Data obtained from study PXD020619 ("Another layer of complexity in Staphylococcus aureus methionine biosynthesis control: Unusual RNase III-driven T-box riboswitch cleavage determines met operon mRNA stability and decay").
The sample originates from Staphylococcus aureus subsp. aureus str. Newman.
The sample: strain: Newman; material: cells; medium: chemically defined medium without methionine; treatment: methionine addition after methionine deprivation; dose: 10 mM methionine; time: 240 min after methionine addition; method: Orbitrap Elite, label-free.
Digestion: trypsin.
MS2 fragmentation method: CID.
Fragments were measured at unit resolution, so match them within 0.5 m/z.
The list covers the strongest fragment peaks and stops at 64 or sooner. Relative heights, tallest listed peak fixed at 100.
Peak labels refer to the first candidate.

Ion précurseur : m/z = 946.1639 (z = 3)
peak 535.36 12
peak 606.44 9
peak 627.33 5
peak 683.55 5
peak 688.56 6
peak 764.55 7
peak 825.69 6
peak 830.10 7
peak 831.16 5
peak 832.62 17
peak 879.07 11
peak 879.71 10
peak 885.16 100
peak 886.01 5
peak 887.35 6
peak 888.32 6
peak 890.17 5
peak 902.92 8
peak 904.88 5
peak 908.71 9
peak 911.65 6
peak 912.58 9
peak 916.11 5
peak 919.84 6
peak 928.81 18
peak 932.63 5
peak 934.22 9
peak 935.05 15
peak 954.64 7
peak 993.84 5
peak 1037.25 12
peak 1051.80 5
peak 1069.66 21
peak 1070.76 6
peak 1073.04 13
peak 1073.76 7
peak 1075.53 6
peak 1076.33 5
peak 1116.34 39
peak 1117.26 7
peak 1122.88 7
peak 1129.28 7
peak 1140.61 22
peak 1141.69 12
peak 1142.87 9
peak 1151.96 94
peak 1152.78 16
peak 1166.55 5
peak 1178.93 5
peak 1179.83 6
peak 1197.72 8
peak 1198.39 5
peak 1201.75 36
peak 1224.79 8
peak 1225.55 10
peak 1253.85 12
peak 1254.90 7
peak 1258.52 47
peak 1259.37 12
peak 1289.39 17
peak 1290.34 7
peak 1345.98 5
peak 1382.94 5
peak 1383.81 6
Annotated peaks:
y6 688.56
y7 825.69
y8 954.64
y9 1069.66
y10 1140.61
y11 1253.85
y12 1382.94
y14++ 830.10
y17++ 993.84
y18++ 1037.25
y19++ 1073.04
y20++ 1116.34
y21++ 1151.96
y23++ 1258.52
y25+++ 908.71
b5 535.36
b6 606.44
b8 764.55
b23++ 1224.79
b24++ 1289.39
b25++ 1345.98
y16-H2O++ 935.05
b10-H2O 932.63
y9 13C 1070.76
y10 13C 1141.69
y11 13C 1254.90
Top hit: IAHNVASASVLDYLELADEHSIVELK
Probability: 99%
Elemental formula: C126H202N32O42; Error: +1.6 ppm; Backbone bonds with an ion: 18 of 25; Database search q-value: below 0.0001; Neutral mass: 2835.470 Da; Residues whose order the peaks leave open: A2-H3, N4-V5, V10-D12, Y13-L14, S21-V23